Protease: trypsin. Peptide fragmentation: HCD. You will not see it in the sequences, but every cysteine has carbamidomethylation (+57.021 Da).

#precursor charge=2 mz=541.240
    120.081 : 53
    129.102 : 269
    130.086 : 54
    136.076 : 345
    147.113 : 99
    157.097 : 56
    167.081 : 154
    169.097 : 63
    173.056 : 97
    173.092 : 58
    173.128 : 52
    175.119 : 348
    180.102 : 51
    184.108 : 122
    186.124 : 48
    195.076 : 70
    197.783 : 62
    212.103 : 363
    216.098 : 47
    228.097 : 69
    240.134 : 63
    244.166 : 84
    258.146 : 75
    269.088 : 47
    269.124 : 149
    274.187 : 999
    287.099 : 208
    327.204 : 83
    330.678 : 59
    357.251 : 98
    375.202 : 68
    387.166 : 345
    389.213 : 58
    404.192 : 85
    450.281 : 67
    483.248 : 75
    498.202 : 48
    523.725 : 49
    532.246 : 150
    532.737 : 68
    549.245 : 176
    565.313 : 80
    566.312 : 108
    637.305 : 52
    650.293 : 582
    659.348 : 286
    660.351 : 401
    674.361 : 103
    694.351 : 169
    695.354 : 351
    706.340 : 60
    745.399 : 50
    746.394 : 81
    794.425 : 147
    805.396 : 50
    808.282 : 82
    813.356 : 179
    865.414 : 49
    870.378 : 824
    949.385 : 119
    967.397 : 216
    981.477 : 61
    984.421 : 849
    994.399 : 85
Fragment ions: 274.187: y2 | 984.421: y8 | 870.378: y7 | 650.293: y5 | 212.103: b2 | 175.119: y1 | 136.076: imm. Y | 967.397: y8-NH3 | 813.356: y6 | 549.245: y4 | 269.124: b3 | 184.108: a2 | 195.076: b2-NH3 | 389.213: y3
Best match: PNGYTCDVR
Match confidence: firm
Formula: C44H68N14O16S; Theoretical neutral mass: 1080.4658 Da; Matched intensity: 50%; Backbone bonds with an ion: 8 of 8; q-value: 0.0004; Measured neutral mass: 1080.465 Da; Termini: one end was not made by the enzyme; Order not fixed by the main ion series: none